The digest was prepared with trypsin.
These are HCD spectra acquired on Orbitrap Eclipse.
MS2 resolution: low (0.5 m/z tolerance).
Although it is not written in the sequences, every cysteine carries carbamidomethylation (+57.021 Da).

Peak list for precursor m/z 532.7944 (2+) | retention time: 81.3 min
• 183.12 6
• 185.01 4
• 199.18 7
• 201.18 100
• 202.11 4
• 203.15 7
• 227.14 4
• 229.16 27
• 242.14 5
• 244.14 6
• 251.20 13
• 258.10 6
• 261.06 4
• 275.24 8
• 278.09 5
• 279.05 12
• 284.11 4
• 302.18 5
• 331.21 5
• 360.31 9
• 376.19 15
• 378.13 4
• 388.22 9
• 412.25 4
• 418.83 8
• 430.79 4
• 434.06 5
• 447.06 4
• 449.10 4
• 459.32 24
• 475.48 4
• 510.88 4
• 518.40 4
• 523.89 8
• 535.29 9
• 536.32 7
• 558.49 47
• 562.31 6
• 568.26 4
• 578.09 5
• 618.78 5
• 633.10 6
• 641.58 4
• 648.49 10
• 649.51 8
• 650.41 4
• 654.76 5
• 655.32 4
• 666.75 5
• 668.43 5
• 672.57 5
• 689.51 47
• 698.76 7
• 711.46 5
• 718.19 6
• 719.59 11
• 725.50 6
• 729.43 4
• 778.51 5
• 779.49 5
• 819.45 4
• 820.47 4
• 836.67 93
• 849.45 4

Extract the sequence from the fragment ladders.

The precursor sits at m/z 532.7944 with charge 2+, so the neutral mass is 1063.574 Da.

The y series goes from the C-terminus, and its starting value is water plus a proton (19.018):
y2 275.24: +256.22 = maybe K/Q + K/Q
y3 388.22: +112.98 = L/I
y4 459.32: +71.10 = A
y5 558.49: +99.17 = V
y6 689.51: +131.02 = M
y7 836.67: +147.16 = F
Remainder from the last y ion to MH+: 227.91 = a gap that fits D + L/I, or E + V, or M + P, or N + N (order open)

b series, N-terminal residue first, counted from a proton (1.007):
b2 229.16: +228.15 = a gap that fits D + L/I, or E + V, or M + P, or N + N (order open)
b3 376.19: +147.03 = F

Putting the steps together: [gap 228.15]FMVAL[gap 256.22]. This is not a full sequence. Each L may be isoleucine.

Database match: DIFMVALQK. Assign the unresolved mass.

- DI: calculated 228.111, observed 228.15
- QK: calculated 256.154, observed 256.22
The whole peptide comes to 1063.574 Da, against 1063.574 measured.

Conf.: very strong
Annotation: 275.24 y2+ +QK; 388.22 y3+ +L; 459.32 y4+ +A; 558.49 y5+ +V; 689.51 y6+ +M; 836.67 y7+ +F; 229.16 b2+ +DI; 376.19 b3+ +F; 819.45 y7-NH3+; 201.18 a2+